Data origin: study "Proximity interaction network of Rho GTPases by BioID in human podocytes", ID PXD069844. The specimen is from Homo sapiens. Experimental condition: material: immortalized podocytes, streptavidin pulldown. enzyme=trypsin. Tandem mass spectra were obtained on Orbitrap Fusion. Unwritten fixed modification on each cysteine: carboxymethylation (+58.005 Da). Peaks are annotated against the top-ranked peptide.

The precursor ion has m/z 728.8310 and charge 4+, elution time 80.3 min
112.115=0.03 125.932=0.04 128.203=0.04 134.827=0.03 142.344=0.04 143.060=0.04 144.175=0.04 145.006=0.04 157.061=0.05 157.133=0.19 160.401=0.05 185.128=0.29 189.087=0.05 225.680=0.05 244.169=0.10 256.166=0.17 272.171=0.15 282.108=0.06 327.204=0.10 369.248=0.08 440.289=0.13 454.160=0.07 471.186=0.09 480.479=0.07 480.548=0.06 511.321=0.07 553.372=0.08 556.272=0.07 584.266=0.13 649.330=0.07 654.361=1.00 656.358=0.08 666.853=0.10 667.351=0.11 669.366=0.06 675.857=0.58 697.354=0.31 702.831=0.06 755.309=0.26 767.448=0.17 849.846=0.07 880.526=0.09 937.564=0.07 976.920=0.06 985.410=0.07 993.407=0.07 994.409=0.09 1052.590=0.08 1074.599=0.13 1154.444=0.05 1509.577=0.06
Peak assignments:
244.169,y2 +PK
755.309,y12(2+)
993.407,y17(2+)
185.128,b2 +LA
256.166,b3 +A
369.248,b4 +L
440.289,b5 +A
553.372,b6 +L
157.133,a2
327.204,internal AALA
Best match: LAALALASSENSSSTPEECEEM[Oxidation]SEKPK
Estimated confidence: 90%
PTMs: oxidation on M22 | Formula: C118H194N30O51S2 | Error: -0.1 ppm | Backbone bonds with an ion: 8 of 26 | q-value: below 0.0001 | Observed mass: 2911.295 Da